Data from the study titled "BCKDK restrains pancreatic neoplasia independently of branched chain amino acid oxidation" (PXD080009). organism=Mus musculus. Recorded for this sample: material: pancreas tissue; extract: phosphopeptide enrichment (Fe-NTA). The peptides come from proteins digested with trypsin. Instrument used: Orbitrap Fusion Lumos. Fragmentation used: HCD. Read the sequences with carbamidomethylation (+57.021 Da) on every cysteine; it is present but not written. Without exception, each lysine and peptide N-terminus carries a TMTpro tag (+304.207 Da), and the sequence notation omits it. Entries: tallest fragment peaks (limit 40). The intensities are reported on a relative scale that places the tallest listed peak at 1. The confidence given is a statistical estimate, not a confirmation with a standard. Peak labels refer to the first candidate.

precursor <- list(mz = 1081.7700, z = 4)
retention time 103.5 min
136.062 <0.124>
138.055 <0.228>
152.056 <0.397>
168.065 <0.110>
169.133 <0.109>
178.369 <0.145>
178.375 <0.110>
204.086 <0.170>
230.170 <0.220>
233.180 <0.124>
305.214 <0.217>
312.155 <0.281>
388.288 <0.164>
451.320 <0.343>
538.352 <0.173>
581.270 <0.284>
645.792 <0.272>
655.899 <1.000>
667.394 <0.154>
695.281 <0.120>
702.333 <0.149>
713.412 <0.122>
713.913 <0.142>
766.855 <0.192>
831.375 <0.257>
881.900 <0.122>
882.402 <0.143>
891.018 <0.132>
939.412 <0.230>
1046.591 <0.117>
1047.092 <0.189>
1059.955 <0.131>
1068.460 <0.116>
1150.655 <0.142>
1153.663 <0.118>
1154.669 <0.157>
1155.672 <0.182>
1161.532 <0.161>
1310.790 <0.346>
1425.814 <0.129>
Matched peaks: 451.32 = y1; 538.35 = y2; 667.39 = y3; 1310.79 = y6; 655.90 = y6^2+; 1425.81 = y7; 713.41 = y7^2+; 891.02 = y10^2+; 1046.59 = y13^2+; 1161.53 = b7-H3PO4; 581.27 = b7-H3PO4^2+; 645.79 = b8-H3PO4^2+; 702.33 = b9-H3PO4^2+; 766.86 = b10-H3PO4^2+; 831.38 = b11-H3PO4^2+; 881.90 = b12-H3PO4^2+; 312.16 = int(PVD); 305.21 = whole tag; 713.91 = y7^2+ isotope; 882.40 = b12-H3PO4^2+ isotope; 1047.09 = y13^2+ isotope
Ranked matches:
1. EREES[Phospho]EDELEETNGSNPVDIEIDPNKESK | 0.99
Theoretical neutral mass: 4323.0737 Da; Precursor mass error: -5.3 ppm; Share of listed intensity explained: 61%; Backbone bonds with an ion: 7 of 28; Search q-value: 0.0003; Taxon: Mus musculus; Measured neutral mass: 4323.051 Da; Order not fixed by the main ion series: E1-N16, P17-D19, I20-I22, P24-K26